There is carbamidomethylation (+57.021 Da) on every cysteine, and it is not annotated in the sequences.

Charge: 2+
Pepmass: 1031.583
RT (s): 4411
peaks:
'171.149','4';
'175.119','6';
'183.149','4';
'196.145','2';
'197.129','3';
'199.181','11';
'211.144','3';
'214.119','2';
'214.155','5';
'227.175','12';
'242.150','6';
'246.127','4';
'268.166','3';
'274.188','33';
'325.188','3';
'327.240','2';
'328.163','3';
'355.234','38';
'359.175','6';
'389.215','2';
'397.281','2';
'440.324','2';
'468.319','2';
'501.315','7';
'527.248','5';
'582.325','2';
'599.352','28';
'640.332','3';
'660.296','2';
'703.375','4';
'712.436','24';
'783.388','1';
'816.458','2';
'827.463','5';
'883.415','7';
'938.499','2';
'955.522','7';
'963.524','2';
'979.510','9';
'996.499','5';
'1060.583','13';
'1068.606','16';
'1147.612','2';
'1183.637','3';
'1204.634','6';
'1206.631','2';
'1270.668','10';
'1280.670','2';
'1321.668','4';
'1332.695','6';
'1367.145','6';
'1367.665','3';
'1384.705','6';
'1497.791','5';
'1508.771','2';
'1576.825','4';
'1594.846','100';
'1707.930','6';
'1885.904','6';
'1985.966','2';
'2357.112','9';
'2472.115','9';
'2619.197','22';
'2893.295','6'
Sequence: LLQIPLNSDIQDIPLDVR
Conf.: 99%
Modifications: none | Molecular formula: C92H156N24O29 | Calculated mass: 2061.1470 Da | Explained intensity: 68% | Cleavages seen: 15 of 17 | From protein: Lipoprotein (FUT82_15745, A0A0B7GXQ9) | Location: 119-136 | Order not shown by the fragments: P14-L15
Labelled peaks:
175.119  y1+
183.149  int. IP-CO
199.181  a2+
211.144  int. IP
214.155  int. LQ-CO
227.175  b2+
242.150  int. LQ
274.188  y2+
325.188  int. PLN
327.240  a3+
355.234  b3+
389.215  y3+
440.324  a4+
468.319  b4+
527.248  int. PLNSD
582.325  y5-NH3+
599.352  y5+
640.332  int. PLNSDI
712.436  y6+
827.463  y7+
938.499  y8-NH3+
955.522  y8+
1068.606  y9+
1183.637  y10+
1270.668  y11+
1384.705  y12+
1497.791  y13+
1576.825  y14-H2O+
1594.846  y14+
1707.930  y15+

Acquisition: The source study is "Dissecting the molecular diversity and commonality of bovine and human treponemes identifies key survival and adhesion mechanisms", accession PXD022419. Sample conditions: organism: Treponema phagedenis; material: cell pellet. The peptides come from proteins digested with trypsin. Data acquired on Q Exactive.